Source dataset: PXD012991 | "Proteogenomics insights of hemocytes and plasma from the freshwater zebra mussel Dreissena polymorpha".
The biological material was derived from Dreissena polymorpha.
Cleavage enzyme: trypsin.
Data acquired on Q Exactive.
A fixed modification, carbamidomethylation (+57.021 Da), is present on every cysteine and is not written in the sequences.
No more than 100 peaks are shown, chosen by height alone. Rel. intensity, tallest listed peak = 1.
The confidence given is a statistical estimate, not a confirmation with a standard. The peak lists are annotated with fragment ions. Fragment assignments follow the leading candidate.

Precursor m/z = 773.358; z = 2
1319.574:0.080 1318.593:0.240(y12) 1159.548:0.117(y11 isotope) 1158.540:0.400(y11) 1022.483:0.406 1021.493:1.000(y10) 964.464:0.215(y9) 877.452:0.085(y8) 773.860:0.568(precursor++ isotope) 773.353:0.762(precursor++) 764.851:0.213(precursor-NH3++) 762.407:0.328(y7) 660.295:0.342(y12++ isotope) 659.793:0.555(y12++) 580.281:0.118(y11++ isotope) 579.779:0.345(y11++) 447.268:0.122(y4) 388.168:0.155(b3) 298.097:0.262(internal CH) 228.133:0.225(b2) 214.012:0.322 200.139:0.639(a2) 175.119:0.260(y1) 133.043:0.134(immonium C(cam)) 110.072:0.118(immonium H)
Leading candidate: NICHGSDSVESGKR (near certain, 99%)
Modifications: only the fixed ones
Elemental formula: C60H100N22O24S
Calculated mass: 1544.7002 Da
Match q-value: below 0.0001
Species: Dreissena polymorpha
Observed mass: 1544.701 Da